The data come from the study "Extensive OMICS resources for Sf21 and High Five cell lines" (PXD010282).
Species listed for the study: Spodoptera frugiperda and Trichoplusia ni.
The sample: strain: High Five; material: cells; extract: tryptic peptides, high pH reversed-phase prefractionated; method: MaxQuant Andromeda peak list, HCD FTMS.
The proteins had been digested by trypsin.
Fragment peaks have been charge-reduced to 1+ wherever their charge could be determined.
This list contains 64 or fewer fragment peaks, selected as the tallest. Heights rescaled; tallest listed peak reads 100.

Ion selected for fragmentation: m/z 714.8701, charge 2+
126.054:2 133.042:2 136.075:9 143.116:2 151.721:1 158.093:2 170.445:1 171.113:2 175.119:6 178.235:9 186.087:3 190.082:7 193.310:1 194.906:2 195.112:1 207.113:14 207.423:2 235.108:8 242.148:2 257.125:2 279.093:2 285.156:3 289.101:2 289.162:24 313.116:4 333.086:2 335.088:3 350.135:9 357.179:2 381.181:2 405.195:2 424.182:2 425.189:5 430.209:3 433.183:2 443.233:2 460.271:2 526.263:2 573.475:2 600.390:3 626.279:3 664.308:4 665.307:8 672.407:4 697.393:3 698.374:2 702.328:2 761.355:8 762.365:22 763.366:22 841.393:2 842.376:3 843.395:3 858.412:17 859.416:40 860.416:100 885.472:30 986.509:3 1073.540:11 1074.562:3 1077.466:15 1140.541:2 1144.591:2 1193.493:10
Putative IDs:
#1 VANASTPAEQAELK - 0.90
Molecular formula: C60H101N17O23 | Monoisotopic mass: 1427.7256 Da | Explained intensity: 13% | Bonds covered: 7 of 13 | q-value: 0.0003 | Precursor neutral mass: 1427.726 Da | Order not fixed by the main ion series: V1-A2, P7-E9, A11-K14
Annotation: [(143.116, "a2"), (171.113, "b2"), (285.156, "b3"), (443.233, "b5"), (460.271, "y4"), (526.263, "b6-H2O"), (841.393, "b9"), (885.472, "y8"), (986.509, "y9"), (1073.540, "y10"), (1144.591, "y11")]